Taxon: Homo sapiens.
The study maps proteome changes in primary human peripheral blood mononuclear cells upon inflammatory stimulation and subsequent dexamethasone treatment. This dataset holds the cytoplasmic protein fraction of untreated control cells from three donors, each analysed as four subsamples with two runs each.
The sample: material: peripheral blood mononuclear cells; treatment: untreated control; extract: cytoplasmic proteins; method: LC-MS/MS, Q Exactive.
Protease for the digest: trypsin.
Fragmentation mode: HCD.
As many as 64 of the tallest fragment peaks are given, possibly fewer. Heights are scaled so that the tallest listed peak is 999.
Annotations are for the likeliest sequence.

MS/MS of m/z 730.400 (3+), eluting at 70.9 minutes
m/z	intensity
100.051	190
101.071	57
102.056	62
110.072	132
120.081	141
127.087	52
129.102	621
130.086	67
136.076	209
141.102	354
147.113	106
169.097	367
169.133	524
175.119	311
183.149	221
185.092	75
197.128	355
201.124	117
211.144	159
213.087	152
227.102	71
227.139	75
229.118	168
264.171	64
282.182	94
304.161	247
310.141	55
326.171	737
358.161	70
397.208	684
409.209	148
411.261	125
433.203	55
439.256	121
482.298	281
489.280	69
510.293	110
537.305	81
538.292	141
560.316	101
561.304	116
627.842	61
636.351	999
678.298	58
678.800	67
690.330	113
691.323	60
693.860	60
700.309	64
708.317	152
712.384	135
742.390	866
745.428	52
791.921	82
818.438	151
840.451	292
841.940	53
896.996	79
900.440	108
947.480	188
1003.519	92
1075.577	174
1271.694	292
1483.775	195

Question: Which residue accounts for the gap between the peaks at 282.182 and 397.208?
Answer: The observed gap, 115.026, agrees with the residue mass of aspartate (D), 115.027.

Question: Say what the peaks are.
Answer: 102.056 is immonium E, 141.102 is a2, 169.097 is b2, 169.133 is int(PV-28), 175.119 is y1, 183.149 is int(PL-28), 185.092 is int(PD-28), 197.128 is int(PV), 201.124 is int(LD-28), 211.144 is int(PL), 213.087 is int(PD), 229.118 is int(LD), 264.171 is b3-18, 282.182 is b3, 304.161 is y2, 310.141 is int(PDP), 326.171 is int(PLD), 397.208 is b4, 409.209 is int(PVPD), 433.203 is y3, 439.256 is int(PLDI), 482.298 is a5, 510.293 is b5, 537.305 is int(PDPVK), 538.292 is y8^2+, 561.304 is y4, 627.842 is y10-17^2+, 636.351 is y10^2+, 693.860 is y11^2+, 742.390 is y12^2+, 791.921 is y13^2+, 818.438 is y6, 840.451 is y14^2+, 896.996 is y15^2+, 947.480 is y7, 1075.577 is y8, 1271.694 is y10, 1483.775 is y12

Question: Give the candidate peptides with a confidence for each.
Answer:
- APLDIPVPDPVKEKEKEER | very strong, 99%